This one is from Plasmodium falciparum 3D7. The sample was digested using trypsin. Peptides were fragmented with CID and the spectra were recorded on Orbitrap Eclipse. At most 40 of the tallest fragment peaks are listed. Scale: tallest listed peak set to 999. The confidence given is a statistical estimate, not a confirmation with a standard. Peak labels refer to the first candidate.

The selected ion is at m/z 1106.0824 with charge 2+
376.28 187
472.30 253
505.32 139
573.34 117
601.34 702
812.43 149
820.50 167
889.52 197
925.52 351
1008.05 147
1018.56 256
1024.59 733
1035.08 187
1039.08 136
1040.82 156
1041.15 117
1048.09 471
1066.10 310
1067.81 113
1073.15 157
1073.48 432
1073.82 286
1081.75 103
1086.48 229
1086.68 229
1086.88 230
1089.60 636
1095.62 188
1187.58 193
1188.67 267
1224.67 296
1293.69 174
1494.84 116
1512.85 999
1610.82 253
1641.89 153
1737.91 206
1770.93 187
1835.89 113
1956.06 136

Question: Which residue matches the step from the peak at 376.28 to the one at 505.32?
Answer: That is a gap of 129.04, so it matches glutamate (E) (residue mass 129.04).

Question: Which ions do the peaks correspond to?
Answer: 376.28 y1 +K(+229.16), 505.32 y2 +E, 820.50 y5 +TTI, 1187.58 y8 +AES(+79.97), 1610.82 y12, 472.30 b2 +(+229.16)-IE, 601.34 b3 +E, 812.43 b5 +PN, 925.52 b6 +L, 1024.59 b7 +V, 1095.62 b8 +A, 1224.67 b9 +E, 1835.89 b14, 889.52 y6-H3PO4, 1018.56 y7-H3PO4, 1089.60 y8-H3PO4, 1188.67 y9-H3PO4, 1512.85 y12-H3PO4, 1641.89 y13-H3PO4, 1770.93 y14-H3PO4, 1293.69 b10-H3PO4, 1737.91 b14-H3PO4, 573.34 a3

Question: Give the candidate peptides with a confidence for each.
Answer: (+229.16)-IEEPNLVAES(+79.97)TTIEK(+229.16)
Chance of being right: 0.95